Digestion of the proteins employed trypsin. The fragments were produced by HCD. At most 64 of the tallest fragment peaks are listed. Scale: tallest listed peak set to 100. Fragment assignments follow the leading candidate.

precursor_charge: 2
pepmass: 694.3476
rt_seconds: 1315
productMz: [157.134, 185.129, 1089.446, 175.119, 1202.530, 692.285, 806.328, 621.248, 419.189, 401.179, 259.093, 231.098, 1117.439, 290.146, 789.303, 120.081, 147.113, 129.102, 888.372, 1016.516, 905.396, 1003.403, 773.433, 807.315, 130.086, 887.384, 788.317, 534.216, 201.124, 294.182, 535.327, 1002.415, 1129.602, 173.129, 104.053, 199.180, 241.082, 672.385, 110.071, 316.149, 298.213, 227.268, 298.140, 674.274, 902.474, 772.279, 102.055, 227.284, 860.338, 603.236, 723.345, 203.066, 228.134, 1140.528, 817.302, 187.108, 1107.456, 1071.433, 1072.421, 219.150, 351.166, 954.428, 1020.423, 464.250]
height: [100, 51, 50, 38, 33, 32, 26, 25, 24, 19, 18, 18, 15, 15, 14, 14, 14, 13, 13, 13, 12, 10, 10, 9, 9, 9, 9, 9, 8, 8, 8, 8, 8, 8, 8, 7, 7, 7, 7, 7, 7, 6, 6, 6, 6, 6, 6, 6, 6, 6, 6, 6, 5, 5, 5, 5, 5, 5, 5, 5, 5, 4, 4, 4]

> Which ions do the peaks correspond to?
y1: 147.113
y2: 294.182
y4: 535.327
y5: 672.385
y6: 773.433
y7: 902.474
y8: 1016.516
y9: 1129.602
b2: 259.093
y1-18: 129.102
y1-17: 130.086
b2-18: 241.082
a1: 102.055
a2: 231.098
immonium H: 110.071
immonium F: 120.081

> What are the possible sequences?
EELNETHQLFK [99%]

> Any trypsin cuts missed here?
No missed sites.

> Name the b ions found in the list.
b2.

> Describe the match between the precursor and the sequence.
By calculation the m/z is 694.3462, which means an error of +1.9 ppm.